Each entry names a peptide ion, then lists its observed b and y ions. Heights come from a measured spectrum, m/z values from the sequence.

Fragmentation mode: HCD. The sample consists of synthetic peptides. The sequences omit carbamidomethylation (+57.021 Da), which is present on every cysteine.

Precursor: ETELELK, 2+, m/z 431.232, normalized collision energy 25
[147.113, 46] (y1) | [231.098, 9] (b2) | [251.665, 1] (y4 2+) | [260.197, 100] (y2) | [316.187, 3] (y5 2+) | [360.140, 2] (b3) |
[366.711, 11] (y6 2+) | [389.239, 84] (y3) | [473.224, 1] (b4) | [502.324, 88] (y4) | [631.366, 79] (y5) | [732.414, 12] (y6)

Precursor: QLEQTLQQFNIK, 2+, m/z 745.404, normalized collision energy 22
[147.113, 37] (y1) | [242.150, 55] (b2) | [260.197, 25] (y2) | [371.193, 40] (b3) | [374.240, 44] (y3) | [389.216, 1] (y6 2+) |
[496.282, 2] (y8 2+) | [499.251, 14] (b4) | [521.308, 48] (y4) | [560.311, 20] (y9 2+) | [600.299, 15] (b5) | [624.833, 15] (y10 2+) |
[649.367, 66] (y5) | [681.375, 6] (y11 2+) | [713.383, 16] (b6) | [777.425, 100] (y6) | [841.441, 12] (b7) | [890.509, 57] (y7) |
[969.500, 9] (b8) | [991.557, 67] (y8) | [1116.568, 8] (b9) | [1119.616, 42] (y9) | [1230.611, 8] (b10) | [1248.658, 58] (y10) |
[1343.695, 9] (b11) | [1361.742, 3] (y11)

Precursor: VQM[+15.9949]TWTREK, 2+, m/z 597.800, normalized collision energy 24
[147.113, 14] (y1) | [228.134, 79] (b2) | [276.155, 10] (y2) | [375.170, 12] (b3) | [432.257, 13] (y3) | [476.217, 5] (b4) |
[484.237, 36] (y7 2+) | [524.748, 3] (b8 2+) | [533.304, 22] (y4) | [548.266, 69] (y8 2+) | [719.383, 23] (y5) | [820.431, 48] (y6) |
[919.445, 11] (b7) | [967.467, 100] (y7) | [1048.488, 19] (b8)

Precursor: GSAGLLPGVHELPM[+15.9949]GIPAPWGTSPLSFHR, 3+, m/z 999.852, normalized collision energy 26
[175.119, 7] (y1) | [216.098, 6] (b3) | [386.203, 17] (b5) | [499.287, 9] (b6) | [642.828, 100] (y11 2+) | [678.346, 7] (y12 2+) |
[716.866, 32] (b15 2+) | [726.873, 76] (y13 2+) | [756.415, 10] (y6) | [773.408, 27] (b16 2+) | [933.970, 18] (y17 2+) | [990.512, 31] (y18 2+) |
[1001.516, 20] (y9) | [1123.562, 8] (y20 2+) | [1131.616, 19] (b12) | [1187.596, 10] (y10) | [1250.134, 74] (y23 2+) | [1284.648, 52] (y11) |
[1306.676, 10] (y24 2+) | [1452.738, 93] (y13) | [1545.809, 34] (b16)

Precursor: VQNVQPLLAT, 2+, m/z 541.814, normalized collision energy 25
[120.066, 37] (y1) | [191.103, 69] (y2) | [228.134, 66] (b2) | [304.187, 16] (y3) | [342.177, 51] (b3) | [441.246, 43] (b4) |
[514.324, 90] (y5) | [569.304, 65] (b5) | [642.382, 9] (y6) | [666.357, 17] (b6) | [779.441, 100] (b7) | [855.493, 4] (y8) |
[892.525, 55] (b8) | [963.562, 14] (b9)

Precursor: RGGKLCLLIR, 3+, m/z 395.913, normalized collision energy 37
[175.119, 100] (y1) | [256.669, 10] (b5 2+) | [271.151, 23] (b3) | [393.226, 3] (b7 2+) | [399.246, 48] (b4) | [401.287, 44] (y3) |
[512.330, 6] (b5) | [514.371, 37] (y4) | [674.402, 36] (y5) | [787.486, 5] (y6)

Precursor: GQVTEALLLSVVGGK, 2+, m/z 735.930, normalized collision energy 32
[147.113, 2] (y1) | [186.087, 100] (b2) | [204.134, 5] (y2) | [261.156, 26] (y3) | [285.156, 17] (b3) | [360.224, 25] (y4) |
[386.203, 6] (b4) | [459.293, 12] (y5) | [515.246, 2] (b5) | [546.325, 36] (y6) | [586.283, 4] (b6) | [593.856, 1] (y12 2+) |
[659.409, 32] (y7) | [699.367, 5] (b7) | [772.493, 31] (y8) | [812.451, 3] (b8) | [885.577, 22] (y9) | [925.535, 1] (b9) |
[956.614, 25] (y10) | [1012.567, 1] (b10) | [1085.656, 15] (y11) | [1186.704, 30] (y12) | [1285.773, 9] (y13)

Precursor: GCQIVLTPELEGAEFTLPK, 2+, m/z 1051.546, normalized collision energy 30
[147.113, 7] (y1) | [218.059, 6] (b2) | [244.166, 18] (y2) | [346.118, 39] (b3) | [459.202, 34] (b4) | [558.270, 28] (b5) |
[605.366, 10] (y5) | [671.354, 11] (b6) | [772.402, 14] (b7) | [862.467, 9] (y8) | [991.509, 7] (y9) | [1330.689, 100] (y12) |
[1431.737, 44] (y13) | [1544.821, 35] (y14) | [1643.889, 23] (y15)

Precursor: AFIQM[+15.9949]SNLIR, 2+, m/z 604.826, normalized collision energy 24
[175.119, 23] (y1) | [219.113, 67] (b2) | [288.203, 20] (y2) | [332.197, 24] (b3) | [401.287, 13] (y3) | [439.232, 45] (y7 2+) |
[460.255, 7] (b4) | [495.774, 100] (y8 2+) | [515.330, 12] (y4) | [569.308, 22] (y9 2+) | [602.362, 35] (y5) | [607.291, 8] (b5) |
[694.323, 2] (b6) | [749.397, 56] (y6) | [808.366, 3] (b7) | [877.456, 92] (y7) | [921.450, 7] (b8) | [990.540, 42] (y8) |
[1034.534, 7] (b9)

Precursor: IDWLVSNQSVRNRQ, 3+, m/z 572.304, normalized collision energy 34
[147.076, 10] (y1) | [229.118, 13] (b2) | [303.178, 1] (y2) | [336.699, 1] (y5 2+) | [380.215, 2] (y6 2+) | [415.198, 17] (b3) |
[417.220, 3] (y3) | [444.244, 3] (y7 2+) | [501.265, 7] (y8 2+) | [528.282, 3] (b4) | [544.781, 47] (y9 2+) | [573.322, 1] (y4) |
[594.316, 100] (y10 2+) | [627.350, 1] (b5) | [650.858, 70] (y11 2+) | [743.897, 57] (y12 2+) | [759.422, 1] (y6) | [801.411, 37] (y13 2+) |
[1088.556, 1] (y9) | [1187.624, 1] (y10)

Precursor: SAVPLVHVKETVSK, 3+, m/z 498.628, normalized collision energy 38
[147.113, 39] (y1) | [159.076, 100] (b2) | [234.145, 58] (y2) | [258.145, 22] (b3) | [333.213, 8] (y3) | [346.203, 1] (y6 2+) |
[395.737, 2] (y7 2+) | [402.242, 2] (b8 2+) | [434.261, 13] (y4) | [464.267, 47] (y8 2+) | [466.290, 1] (b9 2+) | [513.801, 37] (y9 2+) |
[563.304, 18] (y5) | [570.343, 24] (y10 2+) | [581.335, 1] (b11 2+) | [618.869, 68] (y11 2+) | [668.403, 4] (y12 2+) | [691.398, 41] (y6) |
[790.467, 36] (y7) | [803.477, 5] (b8) | [927.526, 41] (y8) | [1026.594, 15] (y9)

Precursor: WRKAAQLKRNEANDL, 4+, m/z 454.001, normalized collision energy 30
[132.102, 11] (y1) | [247.129, 4] (y2) | [343.188, 1] (b2) | [371.211, 1] (b6 2+) | [418.251, 1] (b10 3+) | [427.753, 1] (b7 2+) |
[461.265, 4] (b11 3+) | [484.944, 14] (b12 3+) | [491.801, 1] (b8 2+) | [522.959, 22] (b13 3+) | [542.320, 1] (b4) | [561.301, 100] (b14 3+) |
[569.851, 1] (b9 2+) | [613.357, 2] (b5) | [626.873, 1] (b10 2+) | [691.394, 2] (b11 2+) | [726.913, 4] (b12 2+) | [741.415, 1] (b6) |
[783.934, 2] (b13 2+) | [854.500, 1] (b7)

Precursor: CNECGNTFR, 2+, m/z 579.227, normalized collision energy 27
[175.119, 31] (y1) | [275.081, 48] (b2) | [322.187, 11] (y2) | [404.123, 50] (b3) | [594.299, 79] (y5) | [754.330, 100] (y6) |
[883.373, 92] (y7) | [997.416, 19] (y8)

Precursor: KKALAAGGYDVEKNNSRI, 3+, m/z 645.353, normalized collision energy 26
[129.102, 37] (b2 2+) | [257.197, 19] (b2) | [328.234, 9] (b3) | [366.212, 10] (y6 2+) | [375.235, 2] (y3) | [430.733, 4] (y7 2+) |
[441.318, 8] (b4) | [480.267, 16] (y8 2+) | [488.267, 7] (b10 2+) | [489.278, 3] (y4) | [512.355, 7] (b5) | [537.801, 8] (b11 2+) |
[583.393, 4] (b6) | [602.322, 11] (b12 2+) | [603.321, 30] (y5) | [619.312, 1] (y10 2+) | [647.823, 5] (y11 2+) | [666.370, 8] (b13 2+) |
[676.334, 14] (y12 2+) | [697.436, 1] (b8) | [711.852, 31] (y13 2+) | [723.391, 2] (b14 2+) | [731.416, 11] (y6) | [747.371, 46] (y14 2+) |
[780.412, 2] (b15 2+) | [803.913, 28] (y15 2+) | [839.431, 100] (y16 2+) | [860.458, 11] (y7) | [903.479, 41] (y17 2+) | [959.527, 4] (y8) |
[975.526, 9] (b10) | [1074.554, 5] (y9) | [1203.637, 3] (b12) | [1351.660, 2] (y12)